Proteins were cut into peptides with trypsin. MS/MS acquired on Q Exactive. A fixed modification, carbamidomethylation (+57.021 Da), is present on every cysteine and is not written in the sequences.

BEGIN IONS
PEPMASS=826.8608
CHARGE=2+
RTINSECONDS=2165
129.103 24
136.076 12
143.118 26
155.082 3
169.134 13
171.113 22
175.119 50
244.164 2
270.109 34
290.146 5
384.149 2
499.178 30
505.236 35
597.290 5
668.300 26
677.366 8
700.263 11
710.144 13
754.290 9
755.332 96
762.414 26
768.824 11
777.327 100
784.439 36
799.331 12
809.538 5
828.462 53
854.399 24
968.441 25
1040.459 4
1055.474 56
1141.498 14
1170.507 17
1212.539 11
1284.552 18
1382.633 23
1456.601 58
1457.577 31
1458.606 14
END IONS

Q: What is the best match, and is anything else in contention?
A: VPGDNDSNVSYSQDR (prob. 99%)

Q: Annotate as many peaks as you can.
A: y14^2 (777.327) | y6 (755.332) | y13 (1456.601) | y9 (1055.474) | y1 (175.119) | y4 (505.236) | int PGD (270.109) | int PGDND (499.178) | y5 (668.300) | y8 (968.441) | y7 (854.399) | y11 (1284.552) | y10 (1170.507) | a2 (169.134) | b8 (799.331) | imm Y (136.076) | y14-NH3^2 (768.824) | y2 (290.146) | int PG (155.082) | int PGDN (384.149)